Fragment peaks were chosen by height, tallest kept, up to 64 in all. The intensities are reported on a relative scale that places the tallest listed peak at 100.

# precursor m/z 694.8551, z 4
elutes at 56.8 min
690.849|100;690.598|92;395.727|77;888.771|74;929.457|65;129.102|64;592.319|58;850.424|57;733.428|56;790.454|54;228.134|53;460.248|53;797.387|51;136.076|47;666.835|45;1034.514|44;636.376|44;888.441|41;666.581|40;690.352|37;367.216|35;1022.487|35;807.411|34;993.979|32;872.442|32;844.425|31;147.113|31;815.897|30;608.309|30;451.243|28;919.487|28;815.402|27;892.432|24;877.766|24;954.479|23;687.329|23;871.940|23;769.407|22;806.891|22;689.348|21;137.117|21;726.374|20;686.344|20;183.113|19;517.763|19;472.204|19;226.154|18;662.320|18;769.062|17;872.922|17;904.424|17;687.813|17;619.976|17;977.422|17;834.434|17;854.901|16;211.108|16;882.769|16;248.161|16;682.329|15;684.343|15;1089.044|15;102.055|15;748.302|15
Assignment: LNEDKPKETKSEETLDEGPPKYTK 0.99
Mods: none; Calculated monoisotopic mass: 2775.3814 Da; Error: +3.5 ppm; Share of listed intensity explained: 83%; Cleavages seen: 16 of 23; From protein: Peptidyl-prolyl cis-trans isomerase FKBP3 (FKBP3, Q00688); Protein positions: 90-113; Observed mass: 2775.391 Da
Matched peaks: immonium E = 102.055; y1-H2O = 129.102; immonium Y = 136.076; y1 = 147.113; b2-NH3 = 211.108; KP internal = 226.154; b2 = 228.134; y2 = 248.161; y6^2+ = 367.216; y7^2+ = 395.727; y8-H2O^2+ = 451.243; y8^2+ = 460.248; b4 = 472.204; y9^2+ = 517.763; b10^2+ = 592.319; y16^3+ = 608.309; b16^3+ = 619.976; y5 = 636.376; y23^4+ = 666.581; y23^4+ isotope = 666.835; y12^2+ = 689.348; prec-H2O^4+ = 690.352; prec-NH3^4+ = 690.598; prec-NH3^4+ isotope = 690.849; y19^3+ = 726.374; y6 = 733.428; y20^3+ = 769.062; y7 = 790.454; y14^2+ = 797.387; b14-NH3^2+ = 806.891; y21^3+ = 807.411; b14^2+ = 815.402; b14^2+ isotope = 815.897; y22^3+ = 850.424; b15^2+ = 871.940; b15^2+ isotope = 872.442; y23^3+ = 888.441; y23^3+ isotope = 888.771; y8 = 919.487; b16^2+ = 929.457; b8 = 954.479; b17^2+ = 993.979; b18^2+ = 1022.487; y9 = 1034.514; y19^2+ = 1089.044

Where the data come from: The sample under study is from Homo sapiens. Recorded for this sample: material: prostate tissue, FFPE radical prostatectomy; extract: whole cell protein extract, FASP digest; method: super-SILAC spike-in, SAX fractionation, Q Exactive. The peptides result from digestion with trypsin. For these spectra the fragmentation method was HCD.